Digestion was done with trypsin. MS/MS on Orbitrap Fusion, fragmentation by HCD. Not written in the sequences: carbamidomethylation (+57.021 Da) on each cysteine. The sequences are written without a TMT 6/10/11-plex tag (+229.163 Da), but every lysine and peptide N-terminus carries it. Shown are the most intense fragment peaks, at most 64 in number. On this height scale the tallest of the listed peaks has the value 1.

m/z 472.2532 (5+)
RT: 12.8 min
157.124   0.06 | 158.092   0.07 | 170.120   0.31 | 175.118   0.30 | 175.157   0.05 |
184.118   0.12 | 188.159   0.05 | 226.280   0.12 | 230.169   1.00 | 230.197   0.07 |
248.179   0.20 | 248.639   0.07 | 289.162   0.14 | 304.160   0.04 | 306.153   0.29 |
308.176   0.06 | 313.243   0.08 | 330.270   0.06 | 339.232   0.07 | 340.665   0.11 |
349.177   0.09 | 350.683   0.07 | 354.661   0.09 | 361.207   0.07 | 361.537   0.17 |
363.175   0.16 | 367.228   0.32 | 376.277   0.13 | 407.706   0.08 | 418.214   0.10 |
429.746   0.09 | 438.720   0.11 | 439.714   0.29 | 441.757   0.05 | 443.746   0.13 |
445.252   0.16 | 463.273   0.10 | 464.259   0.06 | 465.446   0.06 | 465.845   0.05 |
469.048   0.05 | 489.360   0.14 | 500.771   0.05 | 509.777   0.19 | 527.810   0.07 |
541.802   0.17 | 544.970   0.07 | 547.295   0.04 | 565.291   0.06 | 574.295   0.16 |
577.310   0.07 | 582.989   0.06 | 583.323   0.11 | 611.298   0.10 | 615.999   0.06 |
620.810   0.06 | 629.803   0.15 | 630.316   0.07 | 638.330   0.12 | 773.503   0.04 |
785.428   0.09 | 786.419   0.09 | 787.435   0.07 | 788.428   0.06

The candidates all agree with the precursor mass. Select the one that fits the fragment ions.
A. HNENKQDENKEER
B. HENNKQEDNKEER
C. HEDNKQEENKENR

It's C: HEDNKQEENKENR. Matches (b and y ions) = 6 for A, 7 for B and 16 for C.

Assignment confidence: near certain, 99%
Peaks accounted for:
175.118	y_1+
289.162	y_2+
445.252	y_5++
509.777	y_6++
574.295	y_7++
638.330	y_8++
544.970	y_9+++
582.989	y_10+++
367.228	b_1+
184.118	b_1++
248.639	b_2++
611.298	b_3+
306.153	b_3++
363.175	b_4++
541.802	b_5++
361.537	b_5+++
158.092	y_1-NH3+
500.771	y_6-H2O++
565.291	y_7-H2O++
354.661	b_4-NH3++
339.232	a_1+
786.419	parent+++
230.169	tag ion
583.323	y_10+++ iso1